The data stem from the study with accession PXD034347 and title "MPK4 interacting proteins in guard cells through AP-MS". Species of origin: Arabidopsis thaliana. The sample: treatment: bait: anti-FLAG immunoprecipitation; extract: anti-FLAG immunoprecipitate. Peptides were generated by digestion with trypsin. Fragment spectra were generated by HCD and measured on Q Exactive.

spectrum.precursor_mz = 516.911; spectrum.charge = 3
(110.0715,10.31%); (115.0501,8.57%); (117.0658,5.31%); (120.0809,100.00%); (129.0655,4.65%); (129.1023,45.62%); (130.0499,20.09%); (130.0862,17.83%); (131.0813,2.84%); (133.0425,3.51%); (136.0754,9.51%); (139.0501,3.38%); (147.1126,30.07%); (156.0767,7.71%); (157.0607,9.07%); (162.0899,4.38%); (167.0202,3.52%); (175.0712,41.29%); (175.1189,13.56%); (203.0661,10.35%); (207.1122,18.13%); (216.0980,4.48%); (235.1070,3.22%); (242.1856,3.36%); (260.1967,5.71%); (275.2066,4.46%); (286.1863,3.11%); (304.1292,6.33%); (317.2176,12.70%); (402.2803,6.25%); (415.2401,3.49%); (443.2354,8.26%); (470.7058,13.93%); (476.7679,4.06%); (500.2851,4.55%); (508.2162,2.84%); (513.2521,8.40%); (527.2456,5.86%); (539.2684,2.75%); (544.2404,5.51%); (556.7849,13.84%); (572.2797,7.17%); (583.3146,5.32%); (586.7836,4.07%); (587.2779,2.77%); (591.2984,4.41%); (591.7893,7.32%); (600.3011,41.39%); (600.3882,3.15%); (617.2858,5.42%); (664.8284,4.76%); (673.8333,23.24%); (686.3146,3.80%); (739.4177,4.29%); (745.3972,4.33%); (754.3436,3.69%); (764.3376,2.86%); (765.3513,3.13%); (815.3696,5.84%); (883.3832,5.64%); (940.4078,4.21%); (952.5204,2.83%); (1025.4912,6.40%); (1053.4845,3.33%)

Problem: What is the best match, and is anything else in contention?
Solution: DSFSC[Carbamidomethyl]NVRHEGLK - 99%

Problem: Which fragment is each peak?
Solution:
ion	m/z
imm. H	110.0715
imm. F	120.0809
y1-H2O	129.1023
y1-NH3	130.0862
imm. C(cam)	133.0425
y1	147.1126
a2	175.0712
b2	203.0661
internal-SF-CO	207.1122
internal-SF	235.1070
y2-H2O	242.1856
y2	260.1967
y3	317.2176
y8^2	476.7679
y9^2	556.7849
y5	583.3146
y10-H2O^2	591.2984
y10-NH3^2	591.7893
y10^2	600.3011
y11-H2O^2	664.8284
y11^2	673.8333
y6	739.4177
y8	952.5204

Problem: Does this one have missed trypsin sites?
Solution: The peptide has 1, after R8.

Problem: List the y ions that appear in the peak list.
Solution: y1, y2, y3, y5, y6, y8, y9, y10 and y11.

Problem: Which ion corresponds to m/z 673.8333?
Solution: The annotation at m/z 673.8333 is y11^2, which stands for the last 11 residues (FSCNVRHEGLK), charge 2+.